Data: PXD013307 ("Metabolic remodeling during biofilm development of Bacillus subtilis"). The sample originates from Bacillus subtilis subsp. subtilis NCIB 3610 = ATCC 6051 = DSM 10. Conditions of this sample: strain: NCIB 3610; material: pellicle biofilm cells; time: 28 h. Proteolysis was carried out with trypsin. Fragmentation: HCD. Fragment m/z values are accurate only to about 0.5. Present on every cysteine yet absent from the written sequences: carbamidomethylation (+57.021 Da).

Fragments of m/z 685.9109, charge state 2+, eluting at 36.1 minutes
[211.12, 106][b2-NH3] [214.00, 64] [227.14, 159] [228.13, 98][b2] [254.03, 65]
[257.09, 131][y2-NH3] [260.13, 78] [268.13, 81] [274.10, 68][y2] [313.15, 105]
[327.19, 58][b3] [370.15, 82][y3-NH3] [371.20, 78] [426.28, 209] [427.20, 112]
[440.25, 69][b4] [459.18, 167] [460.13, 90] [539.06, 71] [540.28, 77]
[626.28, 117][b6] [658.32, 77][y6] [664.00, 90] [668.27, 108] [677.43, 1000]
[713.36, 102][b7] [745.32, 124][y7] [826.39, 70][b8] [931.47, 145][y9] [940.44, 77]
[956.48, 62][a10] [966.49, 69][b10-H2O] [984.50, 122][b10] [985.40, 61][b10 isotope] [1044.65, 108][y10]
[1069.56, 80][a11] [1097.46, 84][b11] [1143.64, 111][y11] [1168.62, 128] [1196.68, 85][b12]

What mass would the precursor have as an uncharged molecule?
First m/z − 1.00728, then × 2: 1369.807 Da.

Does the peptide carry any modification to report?
No reportable modification.

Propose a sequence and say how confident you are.
RAVIGESIGTIVR - 99%